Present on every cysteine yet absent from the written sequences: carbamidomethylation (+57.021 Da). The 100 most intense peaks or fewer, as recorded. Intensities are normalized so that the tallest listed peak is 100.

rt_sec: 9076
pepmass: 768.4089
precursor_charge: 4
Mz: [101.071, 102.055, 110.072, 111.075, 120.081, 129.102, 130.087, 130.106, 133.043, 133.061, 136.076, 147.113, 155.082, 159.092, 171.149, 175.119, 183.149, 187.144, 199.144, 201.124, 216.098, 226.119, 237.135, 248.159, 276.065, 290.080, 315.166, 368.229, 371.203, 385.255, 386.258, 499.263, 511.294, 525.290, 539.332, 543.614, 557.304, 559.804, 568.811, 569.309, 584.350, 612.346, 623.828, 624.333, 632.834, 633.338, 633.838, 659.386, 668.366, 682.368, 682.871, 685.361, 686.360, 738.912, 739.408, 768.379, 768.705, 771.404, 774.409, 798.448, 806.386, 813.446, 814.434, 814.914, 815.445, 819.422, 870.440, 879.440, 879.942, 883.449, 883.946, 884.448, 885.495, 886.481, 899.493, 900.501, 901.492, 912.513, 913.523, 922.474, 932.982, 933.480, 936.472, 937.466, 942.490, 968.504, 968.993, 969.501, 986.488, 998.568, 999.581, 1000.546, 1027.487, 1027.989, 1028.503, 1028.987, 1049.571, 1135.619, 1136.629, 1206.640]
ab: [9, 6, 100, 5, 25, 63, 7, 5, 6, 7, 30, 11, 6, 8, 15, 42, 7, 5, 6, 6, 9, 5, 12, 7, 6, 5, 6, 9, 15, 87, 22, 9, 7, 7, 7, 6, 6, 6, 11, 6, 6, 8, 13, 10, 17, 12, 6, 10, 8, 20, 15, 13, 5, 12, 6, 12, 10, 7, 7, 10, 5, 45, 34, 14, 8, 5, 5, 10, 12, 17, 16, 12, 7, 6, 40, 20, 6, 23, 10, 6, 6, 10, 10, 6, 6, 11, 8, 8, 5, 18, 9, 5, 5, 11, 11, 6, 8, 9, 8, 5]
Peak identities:
imm Q	101.071
imm E	102.055
imm H	110.072
imm H isotope	111.075
imm C(cam)	133.043
a2	171.149
y1	175.119
b2	199.144
internal-VT	201.124
internal-SQ	216.098
internal-VH	237.135
internal-CE	290.080
internal-SQV	315.166
y3-NH3	368.229
y3	385.255
y3 isotope	386.258
b9++	525.290
y5	557.304
b10-H2O++	559.804
b10++	568.811
b10++ isotope	569.309
b11-H2O++	623.828
b11-H2O++ isotope	624.333
b11++	632.834
b11++ isotope	633.338
b11++ 2nd isotope	633.838
b12++	682.368
b12++ isotope	682.871
y6	685.361
y6 isotope	686.360
b13++	738.912
b13++ isotope	739.408
y7	798.448
b7	813.446
b15++	883.449
b15++ isotope	883.946
b15++ 2nd isotope	884.448
y8	899.493
y8 isotope	900.501
b8	912.513
b8 isotope	913.523
b16++	932.982
b16++ isotope	933.480
b17++	968.504
y9	998.568
b9	1049.571
y10	1135.619
y10 isotope	1136.629
Call: VVLTREDVHSQVICEVAHVTLQGDPLR
Estimated confidence: firm
Elemental formula: C132H220N40O42S
Calculated monoisotopic mass: 3069.6030 Da
Error: +1.2 ppm
Explained intensity: 60%
Order taken from the database: L3-D7, C14-E15, G23-D24, P25-L26

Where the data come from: Sample organism: Homo sapiens. Experimental condition: material: primary fibroblasts; treatment: interleukin 1-beta; extract: cytoplasmic fraction; method: Q Exactive, data-dependent, label-free. Protease used: trypsin. Frag. method: HCD.